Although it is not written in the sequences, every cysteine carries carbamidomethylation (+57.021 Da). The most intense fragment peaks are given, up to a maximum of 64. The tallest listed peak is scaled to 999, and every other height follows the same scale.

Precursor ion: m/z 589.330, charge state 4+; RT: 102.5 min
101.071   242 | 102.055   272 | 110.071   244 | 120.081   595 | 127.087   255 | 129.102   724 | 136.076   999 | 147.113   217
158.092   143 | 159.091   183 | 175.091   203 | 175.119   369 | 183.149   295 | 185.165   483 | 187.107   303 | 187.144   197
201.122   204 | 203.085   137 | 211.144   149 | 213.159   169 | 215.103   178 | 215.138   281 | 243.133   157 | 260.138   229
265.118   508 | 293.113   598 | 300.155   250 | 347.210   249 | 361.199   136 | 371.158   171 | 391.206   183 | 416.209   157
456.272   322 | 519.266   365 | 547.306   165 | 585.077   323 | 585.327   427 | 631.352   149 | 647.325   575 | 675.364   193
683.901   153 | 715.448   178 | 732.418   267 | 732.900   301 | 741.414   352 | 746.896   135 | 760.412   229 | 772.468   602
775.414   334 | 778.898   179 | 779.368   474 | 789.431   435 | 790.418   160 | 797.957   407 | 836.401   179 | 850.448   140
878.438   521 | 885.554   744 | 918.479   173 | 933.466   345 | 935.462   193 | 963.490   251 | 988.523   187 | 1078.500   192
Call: RAYQQILDVLDENRRPVLR - 90%
Chemical formula: C102H172N34O30
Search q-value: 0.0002
Protein's organism: Mus musculus
Precursor neutral mass: 2353.291 Da
Stretches of unproven order: R1-Y3, V9-D11, E12-L18
Peak assignments: 136.076 imm. Y, 647.325 b5, 585.327 precursor-NH3⁴⁺ 13C, 797.957 y13²⁺, 175.119 y1, 519.266 b4, 741.414 y12²⁺, 585.077 precursor-NH3⁴⁺, 456.272 y11³⁺, 732.900 y12-NH3²⁺, 102.055 imm. E, 732.418 a6, 347.210 y8³⁺, 101.071 imm. Q, 260.138 b4²⁺, 760.412 b6, 988.523 b8, 391.206 b3, 683.901 y11²⁺, 158.092 y1-NH3

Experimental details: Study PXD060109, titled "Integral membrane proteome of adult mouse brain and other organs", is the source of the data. The sample under study is from Mus musculus. Recorded for this sample: genotype: wild type; material: skeletal muscle; extract: integral membrane fraction (carbonate-extracted); time: adult. Proteins were cut into peptides with trypsin.